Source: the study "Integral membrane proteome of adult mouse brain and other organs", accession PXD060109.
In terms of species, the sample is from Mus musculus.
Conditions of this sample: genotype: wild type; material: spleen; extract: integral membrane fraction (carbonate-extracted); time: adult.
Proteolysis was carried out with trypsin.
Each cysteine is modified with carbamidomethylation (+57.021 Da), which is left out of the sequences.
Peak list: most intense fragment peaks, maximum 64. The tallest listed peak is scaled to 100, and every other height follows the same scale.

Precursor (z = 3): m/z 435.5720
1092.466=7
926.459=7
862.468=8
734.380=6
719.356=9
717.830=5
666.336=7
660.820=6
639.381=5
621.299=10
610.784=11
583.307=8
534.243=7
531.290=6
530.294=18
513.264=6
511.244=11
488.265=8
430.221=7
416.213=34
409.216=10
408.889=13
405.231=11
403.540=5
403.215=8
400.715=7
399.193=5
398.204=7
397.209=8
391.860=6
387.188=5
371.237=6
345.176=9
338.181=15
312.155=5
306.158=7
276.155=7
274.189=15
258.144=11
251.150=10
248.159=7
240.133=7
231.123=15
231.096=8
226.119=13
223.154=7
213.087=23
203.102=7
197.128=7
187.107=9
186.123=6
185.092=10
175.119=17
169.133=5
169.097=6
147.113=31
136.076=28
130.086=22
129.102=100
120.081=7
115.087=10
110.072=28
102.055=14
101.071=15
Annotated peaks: y1 147.113, y3 397.209, y5 583.307, y8 926.459, y1-H2O 129.102, y1-NH3 130.086, y4-NH3^2 240.133, y8-CH4SO 862.468, immonium H 110.072, immonium Y 136.076
Top candidate: LKHPVM(+15.99)SVSYK 0.90
Mods: oxidation on M6; Error: -1.3 ppm; Explained intensity: 33%; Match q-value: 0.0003; From protein: Proton-activated chloride channel (Pacc1, Q9D771); Species: Mus musculus; Neutral mass: 1303.694 Da; Residues whose order the peaks leave open: L1-H3, P4-M6, S7-V8, S9-Y10